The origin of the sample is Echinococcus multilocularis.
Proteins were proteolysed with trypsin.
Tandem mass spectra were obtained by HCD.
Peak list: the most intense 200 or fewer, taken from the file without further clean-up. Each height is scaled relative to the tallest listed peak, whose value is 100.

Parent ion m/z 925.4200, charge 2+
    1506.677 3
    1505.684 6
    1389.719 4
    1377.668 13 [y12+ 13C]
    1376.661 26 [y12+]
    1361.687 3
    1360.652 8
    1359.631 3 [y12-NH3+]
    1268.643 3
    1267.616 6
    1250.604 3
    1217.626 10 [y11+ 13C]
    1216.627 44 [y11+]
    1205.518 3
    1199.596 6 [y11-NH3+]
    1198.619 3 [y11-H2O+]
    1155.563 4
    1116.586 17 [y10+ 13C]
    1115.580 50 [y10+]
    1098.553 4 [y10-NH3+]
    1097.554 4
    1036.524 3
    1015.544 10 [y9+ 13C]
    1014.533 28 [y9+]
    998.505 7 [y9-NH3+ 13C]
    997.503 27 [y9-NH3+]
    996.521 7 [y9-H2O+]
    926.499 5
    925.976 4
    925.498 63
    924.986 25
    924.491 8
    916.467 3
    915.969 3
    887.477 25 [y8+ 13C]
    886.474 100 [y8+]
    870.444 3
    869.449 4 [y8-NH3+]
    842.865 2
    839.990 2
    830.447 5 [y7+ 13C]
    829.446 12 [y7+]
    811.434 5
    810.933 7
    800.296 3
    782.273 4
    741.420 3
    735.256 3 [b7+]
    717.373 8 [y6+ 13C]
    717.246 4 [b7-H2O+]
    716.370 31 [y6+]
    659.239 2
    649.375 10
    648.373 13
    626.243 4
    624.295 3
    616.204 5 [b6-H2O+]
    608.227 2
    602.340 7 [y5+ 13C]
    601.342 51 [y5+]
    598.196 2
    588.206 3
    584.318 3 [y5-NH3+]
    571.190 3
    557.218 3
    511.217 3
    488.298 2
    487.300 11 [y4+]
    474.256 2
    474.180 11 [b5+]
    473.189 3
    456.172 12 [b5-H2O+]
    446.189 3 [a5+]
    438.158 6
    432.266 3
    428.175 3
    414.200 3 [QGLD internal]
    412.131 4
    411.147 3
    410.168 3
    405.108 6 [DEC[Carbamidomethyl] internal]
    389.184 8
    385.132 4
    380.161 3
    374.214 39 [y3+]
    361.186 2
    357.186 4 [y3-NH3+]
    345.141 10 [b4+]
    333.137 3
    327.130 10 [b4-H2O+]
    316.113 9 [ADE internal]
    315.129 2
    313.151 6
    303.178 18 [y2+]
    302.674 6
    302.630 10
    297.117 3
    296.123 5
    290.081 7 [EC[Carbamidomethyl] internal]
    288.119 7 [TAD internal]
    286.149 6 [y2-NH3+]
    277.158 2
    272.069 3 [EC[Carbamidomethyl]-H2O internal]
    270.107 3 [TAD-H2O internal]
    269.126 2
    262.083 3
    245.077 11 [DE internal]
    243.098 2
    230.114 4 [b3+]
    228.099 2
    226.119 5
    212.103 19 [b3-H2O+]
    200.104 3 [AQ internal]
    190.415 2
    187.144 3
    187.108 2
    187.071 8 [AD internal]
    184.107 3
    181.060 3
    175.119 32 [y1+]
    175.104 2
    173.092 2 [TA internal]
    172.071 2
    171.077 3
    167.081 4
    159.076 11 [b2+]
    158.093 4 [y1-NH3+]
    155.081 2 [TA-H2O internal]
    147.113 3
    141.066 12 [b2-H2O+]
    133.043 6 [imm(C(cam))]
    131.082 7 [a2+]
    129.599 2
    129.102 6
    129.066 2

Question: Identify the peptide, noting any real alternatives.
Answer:
1) GTADEC[Carbamidomethyl]TTQGLDNLAQR (99%)

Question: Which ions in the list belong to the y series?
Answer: y1, y2, y3, y4, y5, y6, y7, y8, y9, y10, y11 and y12.